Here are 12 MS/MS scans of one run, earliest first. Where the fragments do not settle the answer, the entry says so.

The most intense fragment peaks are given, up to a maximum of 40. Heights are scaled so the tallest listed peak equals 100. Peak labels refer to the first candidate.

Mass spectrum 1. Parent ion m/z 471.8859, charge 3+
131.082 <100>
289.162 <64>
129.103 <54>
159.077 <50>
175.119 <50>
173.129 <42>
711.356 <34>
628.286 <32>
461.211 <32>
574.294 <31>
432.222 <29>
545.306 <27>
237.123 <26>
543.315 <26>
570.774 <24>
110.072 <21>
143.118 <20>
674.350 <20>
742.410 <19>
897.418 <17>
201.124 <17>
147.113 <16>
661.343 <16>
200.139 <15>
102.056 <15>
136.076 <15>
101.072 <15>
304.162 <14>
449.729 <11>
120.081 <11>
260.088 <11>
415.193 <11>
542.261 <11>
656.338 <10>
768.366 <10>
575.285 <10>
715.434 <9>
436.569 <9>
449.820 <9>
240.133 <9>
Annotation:
175.119 y1 +R
289.162 y2 +N
461.211 y4 +GD
574.294 y5 +L
711.356 y6 +H
897.418 y7 +E[+57.0215]
542.261 y9(2+) +SV
570.774 y10(2+) +G
628.286 y11(2+) +D
159.077 b2 +SA
131.082 a2
260.088 internal DGS
110.072 Imm-H
Candidate peptides:
  SADGSVE[+57.0215]HLGDNR (confidence 50%)
  SADGSVEH[+57.0215]LGDNR (confidence 25%)
Measured neutral mass: 1412.636 Da

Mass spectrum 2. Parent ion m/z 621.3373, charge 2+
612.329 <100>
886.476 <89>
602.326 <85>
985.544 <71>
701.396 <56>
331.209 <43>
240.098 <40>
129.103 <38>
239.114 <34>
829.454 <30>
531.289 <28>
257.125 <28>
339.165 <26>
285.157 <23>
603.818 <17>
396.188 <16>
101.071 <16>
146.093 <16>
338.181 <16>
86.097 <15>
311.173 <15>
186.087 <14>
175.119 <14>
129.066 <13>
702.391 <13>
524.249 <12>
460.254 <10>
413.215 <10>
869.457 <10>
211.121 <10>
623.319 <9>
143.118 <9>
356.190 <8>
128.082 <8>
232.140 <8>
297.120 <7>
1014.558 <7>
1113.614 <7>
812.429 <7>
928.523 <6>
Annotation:
175.119 y1 +R
460.254 y3 +E[+57.0215]V
531.289 y4 +A
602.326 y5 +A
701.396 y6 +V
829.454 y7 +Q
886.476 y8 +G
985.544 y9 +V
257.125 b2 +QQ
356.190 b3 +V
413.215 b4 +G
812.429 y7-17
869.457 y8-17
239.114 b2-18
240.098 b2-17
338.181 b3-18
339.165 b3-17
396.188 b4-17
524.249 b5-17
623.319 b6-17
101.071 a1
612.329 parent-18(2+)
186.087 internal GQ
285.157 internal QVG
Candidate peptides:
  QQVGQVAAE[+57.0215]VR (confidence 50%)
Measured neutral mass: 1240.660 Da

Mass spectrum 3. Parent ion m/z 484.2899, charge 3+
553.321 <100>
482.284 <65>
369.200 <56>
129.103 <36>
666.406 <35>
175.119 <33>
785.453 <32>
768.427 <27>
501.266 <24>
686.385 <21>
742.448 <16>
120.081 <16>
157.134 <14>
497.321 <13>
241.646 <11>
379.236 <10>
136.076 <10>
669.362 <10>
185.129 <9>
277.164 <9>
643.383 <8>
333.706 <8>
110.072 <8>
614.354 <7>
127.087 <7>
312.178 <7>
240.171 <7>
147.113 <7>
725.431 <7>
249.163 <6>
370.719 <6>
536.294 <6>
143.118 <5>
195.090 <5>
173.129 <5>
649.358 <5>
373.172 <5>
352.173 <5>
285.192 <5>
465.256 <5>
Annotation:
175.119 y1 +R
312.178 y2 +H
369.200 y3 +G
482.284 y4 +L
241.646 y4(2+)
553.321 y5 +A
277.164 y5(2+)
666.406 y6 +I
333.706 y6(2+)
686.385 b6
785.453 b7 +V
352.173 y3-17
465.256 y4-17
536.294 y5-17
669.362 b6-17
768.427 b7-17
157.134 internal IA-28
185.129 internal IA
195.090 internal GH
285.192 internal IK[+43.0058]
373.172 internal DTGV
501.266 internal IK[+43.0058]DT
110.072 Imm-H
Candidate peptides:
  KIK[+43.0058]DTGVIALGHR (confidence 75%)
  K[+43.0058]IKDTGVIALGHR (confidence 10%)
Measured neutral mass: 1449.848 Da

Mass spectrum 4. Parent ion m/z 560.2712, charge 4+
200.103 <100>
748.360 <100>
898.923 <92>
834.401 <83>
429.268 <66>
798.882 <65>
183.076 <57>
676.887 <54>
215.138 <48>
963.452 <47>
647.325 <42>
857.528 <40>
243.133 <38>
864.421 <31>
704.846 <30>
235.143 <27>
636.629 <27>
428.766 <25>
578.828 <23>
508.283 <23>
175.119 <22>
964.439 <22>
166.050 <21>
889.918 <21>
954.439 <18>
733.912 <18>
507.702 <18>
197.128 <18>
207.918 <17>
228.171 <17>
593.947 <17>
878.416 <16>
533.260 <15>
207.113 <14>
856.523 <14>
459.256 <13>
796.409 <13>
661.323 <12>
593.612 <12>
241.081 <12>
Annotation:
175.119 y1 +R
508.283 y7(2+)
647.325 y9(2+) +YD
704.846 y10(2+) +D
748.360 y11(2+) +S
798.882 y12(2+) +T
834.401 y13(2+) +A
898.923 y14(2+) +E
963.452 y15(2+) +E
200.103 b2 +AQ
889.918 y14-18(2+)
954.439 y15-18(2+)
183.076 b2-17
215.138 internal IE-28
243.133 internal IE
Candidate peptides:
  AQIEEATSDYDREKLQE[+57.0215]R (confidence 30%)
  AQIEEATSDYDRE[+57.0215]KLQER (confidence 30%)
  AQIEEATSDYDREK[+57.0215]LQER (confidence 10%)
Measured neutral mass: 2237.056 Da

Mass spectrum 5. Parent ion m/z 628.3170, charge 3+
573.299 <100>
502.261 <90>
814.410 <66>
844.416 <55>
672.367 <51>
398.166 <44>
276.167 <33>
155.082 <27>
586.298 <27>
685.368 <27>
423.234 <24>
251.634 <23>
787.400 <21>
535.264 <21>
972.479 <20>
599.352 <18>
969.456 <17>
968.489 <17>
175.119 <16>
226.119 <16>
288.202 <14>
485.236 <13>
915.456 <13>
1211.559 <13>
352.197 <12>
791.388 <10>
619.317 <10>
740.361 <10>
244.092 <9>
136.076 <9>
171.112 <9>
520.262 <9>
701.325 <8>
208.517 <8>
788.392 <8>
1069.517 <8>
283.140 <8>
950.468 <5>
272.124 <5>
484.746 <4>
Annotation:
175.119 y1 +R
276.167 y2 +T
502.261 y4 +PE
251.634 y4(2+)
573.299 y5 +A
672.367 y6 +V
787.400 y7 +D
844.416 y8 +G
915.456 y9 +A
972.479 y10 +G
1069.517 y11 +P
535.264 y11(2+)
352.197 b3 +VVH[+15.9949]
423.234 b4 +A
586.298 b5 +Y
685.368 b6 +V
814.410 b7 +E
968.489 b9 +PG
484.746 b9(2+)
520.262 b10(2+) +A
1211.559 b12 +GD
485.236 y4-17
950.468 b9-18
155.082 internal PG
171.112 internal VA
226.119 internal PGA
244.092 internal AGD
272.124 internal GDV
283.140 internal PGAG
398.166 internal PGAGD
136.076 Imm-Y
Candidate peptides:
  VVH[+15.9949]AYVEPGAGDVAPETR (confidence 70%)
Measured neutral mass: 1881.929 Da

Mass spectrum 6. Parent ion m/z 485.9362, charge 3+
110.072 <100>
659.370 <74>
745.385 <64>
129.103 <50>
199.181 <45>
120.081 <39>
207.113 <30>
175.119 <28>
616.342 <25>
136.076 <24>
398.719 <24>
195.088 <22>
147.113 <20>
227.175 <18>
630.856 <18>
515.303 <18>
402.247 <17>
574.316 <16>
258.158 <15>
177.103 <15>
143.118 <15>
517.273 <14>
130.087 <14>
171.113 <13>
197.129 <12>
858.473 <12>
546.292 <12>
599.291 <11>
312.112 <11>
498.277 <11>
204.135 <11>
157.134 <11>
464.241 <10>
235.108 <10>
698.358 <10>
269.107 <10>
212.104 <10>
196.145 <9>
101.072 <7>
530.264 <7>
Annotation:
175.119 y1 +R
515.303 y4 +PSR
258.158 y4(2+)
574.316 y10(2+)
630.856 y11(2+) +I
659.370 y12(2+) +G
195.088 b2 +HG
599.291 b6
698.358 b7 +V
498.277 y4-17
143.118 internal GI-28
171.113 internal GI
207.113 internal SF-28
235.108 internal SF
110.072 Imm-H
120.081 Imm-F
Candidate peptides:
  HGIGSFVLEPSRR isolated at M+1 (confidence 99%)
PTMs: none
Measured neutral mass: 1454.787 Da (M+1 peak)

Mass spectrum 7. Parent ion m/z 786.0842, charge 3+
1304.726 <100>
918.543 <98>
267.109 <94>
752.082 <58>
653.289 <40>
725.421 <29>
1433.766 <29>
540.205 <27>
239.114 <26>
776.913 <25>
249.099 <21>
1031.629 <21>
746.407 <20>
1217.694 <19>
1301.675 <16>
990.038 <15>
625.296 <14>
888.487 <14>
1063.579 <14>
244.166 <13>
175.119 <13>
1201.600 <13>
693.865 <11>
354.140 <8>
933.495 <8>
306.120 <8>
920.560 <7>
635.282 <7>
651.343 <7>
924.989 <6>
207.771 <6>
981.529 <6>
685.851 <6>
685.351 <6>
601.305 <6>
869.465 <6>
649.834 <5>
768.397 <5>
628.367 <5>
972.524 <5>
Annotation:
628.367 y6
725.421 y7 +P
888.487 y8 +Y
972.524 b8
1201.600 b10 +ND
601.305 b10(2+)
649.834 b11(2+) +P
685.351 b12(2+) +A
685.851 b12(2+) isotope
Candidate peptides:
  K[+43.0058]YVRPDVANDPAVYPPADVVK (confidence 40%)
Measured neutral mass: 2355.231 Da

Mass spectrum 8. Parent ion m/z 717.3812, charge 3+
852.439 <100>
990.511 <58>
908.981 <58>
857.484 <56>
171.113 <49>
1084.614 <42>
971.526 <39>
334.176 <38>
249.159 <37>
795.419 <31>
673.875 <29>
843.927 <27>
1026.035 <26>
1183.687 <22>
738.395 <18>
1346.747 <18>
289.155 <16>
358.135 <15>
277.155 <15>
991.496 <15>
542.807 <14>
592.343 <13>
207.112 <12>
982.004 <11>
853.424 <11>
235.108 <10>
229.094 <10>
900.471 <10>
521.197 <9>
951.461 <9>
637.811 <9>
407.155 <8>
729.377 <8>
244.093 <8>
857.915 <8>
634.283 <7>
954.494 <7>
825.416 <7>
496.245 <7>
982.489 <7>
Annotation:
857.484 y7
971.526 y8 +N
1084.614 y9 +L
542.807 y9(2+)
1183.687 y10 +V
592.343 y10(2+)
1346.747 y11 +Y
673.875 y11(2+)
852.439 y14(2+) +D[+57.0215]NA
908.981 y15(2+) +I
990.511 y16(2+) +Y
1026.035 y17(2+) +A
171.113 b2 +VA
334.176 b3 +Y
954.494 y8-17
843.927 y14-17(2+)
900.471 y15-17(2+)
982.004 y16-17(2+)
207.112 internal AY-28
235.108 internal AY
244.093 internal DQ
249.159 internal YI-28
277.155 internal YI
358.135 internal D[+57.0215]NA
521.197 internal D[+57.0215]NAY
Candidate peptides:
  VAYID[+57.0215]NAYVLNPTRDQIK (confidence 70%)
Measured neutral mass: 2149.122 Da

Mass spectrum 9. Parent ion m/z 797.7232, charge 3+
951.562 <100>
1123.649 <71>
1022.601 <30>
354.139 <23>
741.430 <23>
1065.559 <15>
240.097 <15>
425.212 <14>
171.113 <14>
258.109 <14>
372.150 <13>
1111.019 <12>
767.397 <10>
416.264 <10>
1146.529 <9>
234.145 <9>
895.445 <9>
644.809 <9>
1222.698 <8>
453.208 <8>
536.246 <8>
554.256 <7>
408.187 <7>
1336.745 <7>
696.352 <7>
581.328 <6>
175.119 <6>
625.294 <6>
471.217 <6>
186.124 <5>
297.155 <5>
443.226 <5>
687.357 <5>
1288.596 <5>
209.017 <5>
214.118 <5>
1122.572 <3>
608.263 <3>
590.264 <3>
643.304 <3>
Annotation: none made
Candidate peptides: not identified
Measured neutral mass: 2390.148 Da

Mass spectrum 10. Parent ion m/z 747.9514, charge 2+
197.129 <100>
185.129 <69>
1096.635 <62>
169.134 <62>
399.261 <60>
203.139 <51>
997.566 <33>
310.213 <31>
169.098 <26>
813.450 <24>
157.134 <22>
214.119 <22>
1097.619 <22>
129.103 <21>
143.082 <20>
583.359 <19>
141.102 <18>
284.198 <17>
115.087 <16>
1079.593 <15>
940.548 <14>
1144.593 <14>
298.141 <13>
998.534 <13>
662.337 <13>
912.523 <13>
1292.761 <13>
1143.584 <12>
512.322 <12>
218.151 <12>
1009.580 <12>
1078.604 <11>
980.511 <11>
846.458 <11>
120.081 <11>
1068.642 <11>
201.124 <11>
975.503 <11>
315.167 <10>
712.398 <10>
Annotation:
203.139 y2 +IA
399.261 y4 +PV
185.129 b2 +IA
284.198 b3 +V
940.548 b9
997.566 b10 +G
1096.635 b11 +V
1292.761 b13 +PV
157.134 a2
1068.642 a11
310.213 internal PVI
Candidate peptides:
  IAVTEANKLGVPVIA (confidence 90%)
PTMs: none
Precursor error: +4.4 ppm
Measured neutral mass: 1493.888 Da

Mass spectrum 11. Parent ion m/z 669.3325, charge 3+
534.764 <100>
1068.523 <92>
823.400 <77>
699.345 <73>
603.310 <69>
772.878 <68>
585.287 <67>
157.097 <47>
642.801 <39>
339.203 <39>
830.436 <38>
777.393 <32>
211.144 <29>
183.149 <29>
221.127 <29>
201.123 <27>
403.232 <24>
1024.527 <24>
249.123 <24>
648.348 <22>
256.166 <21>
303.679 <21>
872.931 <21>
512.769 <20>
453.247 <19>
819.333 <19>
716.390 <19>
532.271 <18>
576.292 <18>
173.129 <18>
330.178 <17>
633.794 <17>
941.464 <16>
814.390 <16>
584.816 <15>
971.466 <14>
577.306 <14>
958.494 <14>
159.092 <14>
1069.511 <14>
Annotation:
403.232 y4
532.271 y5 +E
603.310 y6 +A
716.390 y7 +I
830.436 y8 +N
958.494 y9 +Q
584.816 y11(2+) +PL
201.123 y2-17
941.464 y9-17
819.333 b7-17
339.203 internal PLQ
453.247 internal PLQN
159.092 Imm-W
Candidate peptides:
  WNDGTYVPLQNIAEGQAK isolated at M+2 (confidence 50%)
  WN[+0.9840]DGTYVPLQNIAEGQAK isolated at M+1 (confidence 40%)
Measured neutral mass: 2004.976 Da (M+2 peak)

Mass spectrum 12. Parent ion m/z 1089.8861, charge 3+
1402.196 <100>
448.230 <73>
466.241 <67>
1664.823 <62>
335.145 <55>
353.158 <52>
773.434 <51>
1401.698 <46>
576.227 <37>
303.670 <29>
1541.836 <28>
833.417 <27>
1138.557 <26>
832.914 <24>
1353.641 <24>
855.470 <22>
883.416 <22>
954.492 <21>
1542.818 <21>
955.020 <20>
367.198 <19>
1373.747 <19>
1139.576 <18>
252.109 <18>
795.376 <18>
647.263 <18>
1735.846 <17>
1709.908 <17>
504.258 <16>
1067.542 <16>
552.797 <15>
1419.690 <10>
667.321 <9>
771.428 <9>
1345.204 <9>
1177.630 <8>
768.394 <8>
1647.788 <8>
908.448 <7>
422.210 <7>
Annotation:
367.198 y3 +YGK
504.258 y4 +H
667.321 y5 +Y
795.376 y6 +Q
908.448 y7 +I
1138.557 y9 +ET
1353.641 y11 +SQ
1664.823 y14 +PTI
832.914 y14(2+)
1735.846 y15 +A
1401.698 y25(2+)
252.109 b2 +[+43.0058]-AH
353.158 b3 +T
466.241 b4 +L
773.434 b7 +PPL
552.797 b10(2+) +PYA
1419.690 b13 +EDA
1647.788 y14-17
335.145 b3-18
448.230 b4-18
576.227 internal PYAED
647.263 internal PYAEDA
833.417 y14(2+) isotope
1402.196 y25(2+) isotope
Candidate peptides:
  [+43.0058]-AHTLPPLPYAEDALAPTISQETIQYHYGK (confidence 90%)
PTMs: carbamylation on the N-terminus
Precursor error: +3.6 ppm
Measured neutral mass: 3266.636 Da

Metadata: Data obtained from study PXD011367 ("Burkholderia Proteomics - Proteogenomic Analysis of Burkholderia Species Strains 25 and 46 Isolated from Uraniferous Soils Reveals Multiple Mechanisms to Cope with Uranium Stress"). The sample is from Burkholderia sp. H5.7(2011). Recorded for this sample: strain: SRS-46; genome: SAMN08567954; material: cells; treatment: uranyl nitrate; dose: 1000 µM uranium; time: 1 day; medium: 4 M medium with 0.04% yeast extract. Protease for the digest: trypsin. The mass spectrometer used for acquisition was Q Exactive.